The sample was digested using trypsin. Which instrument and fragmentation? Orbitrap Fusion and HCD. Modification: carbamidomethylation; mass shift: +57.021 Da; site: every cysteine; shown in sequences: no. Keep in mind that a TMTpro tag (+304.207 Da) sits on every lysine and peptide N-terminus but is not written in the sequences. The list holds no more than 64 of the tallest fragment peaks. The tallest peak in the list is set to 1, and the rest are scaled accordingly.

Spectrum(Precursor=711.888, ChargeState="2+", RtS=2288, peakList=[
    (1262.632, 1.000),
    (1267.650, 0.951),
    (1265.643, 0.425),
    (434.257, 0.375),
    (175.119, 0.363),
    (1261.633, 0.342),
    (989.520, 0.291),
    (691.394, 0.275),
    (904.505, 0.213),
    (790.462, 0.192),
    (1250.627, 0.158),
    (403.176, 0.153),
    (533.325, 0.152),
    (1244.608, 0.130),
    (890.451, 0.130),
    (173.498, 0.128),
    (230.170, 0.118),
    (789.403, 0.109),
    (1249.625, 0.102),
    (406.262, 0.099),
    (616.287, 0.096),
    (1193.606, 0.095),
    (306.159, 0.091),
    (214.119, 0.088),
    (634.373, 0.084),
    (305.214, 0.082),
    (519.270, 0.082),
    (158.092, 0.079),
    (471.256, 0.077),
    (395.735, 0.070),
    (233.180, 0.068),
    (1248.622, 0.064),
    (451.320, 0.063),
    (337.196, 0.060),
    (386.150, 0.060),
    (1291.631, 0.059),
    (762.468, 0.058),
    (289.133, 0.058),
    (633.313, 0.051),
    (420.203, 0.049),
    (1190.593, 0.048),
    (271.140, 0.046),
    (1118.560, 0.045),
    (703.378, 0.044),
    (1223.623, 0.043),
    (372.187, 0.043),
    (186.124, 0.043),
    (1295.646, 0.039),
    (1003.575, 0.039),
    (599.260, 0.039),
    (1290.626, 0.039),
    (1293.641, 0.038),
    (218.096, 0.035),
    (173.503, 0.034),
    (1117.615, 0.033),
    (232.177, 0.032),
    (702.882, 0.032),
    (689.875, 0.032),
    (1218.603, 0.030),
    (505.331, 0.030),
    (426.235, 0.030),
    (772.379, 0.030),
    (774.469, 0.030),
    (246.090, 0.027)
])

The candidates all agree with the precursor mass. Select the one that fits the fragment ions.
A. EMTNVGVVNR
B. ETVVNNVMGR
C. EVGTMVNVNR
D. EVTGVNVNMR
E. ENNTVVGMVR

Answer: D

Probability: 0.99
Assignments:
b1 434.257
y1 175.119
y9 989.520
b4 691.394
b6 904.505
b5 790.462
y3-NH3 403.176
b2 533.325
y8 890.451
y7 789.403
a1 406.262
y5-NH3 616.287
y2 306.159
b3 634.373
intact tag 305.214
y4 519.270
y1-NH3 158.092
a5 762.468
y2-NH3 289.133
y5 633.313
y3 420.203
GVN internal 271.140
prec-NH3++ 703.378
TGVN internal 372.187
b7 1003.575
b8 1117.615
prec-H2O++ 702.882
a2 505.331
y7-NH3 772.379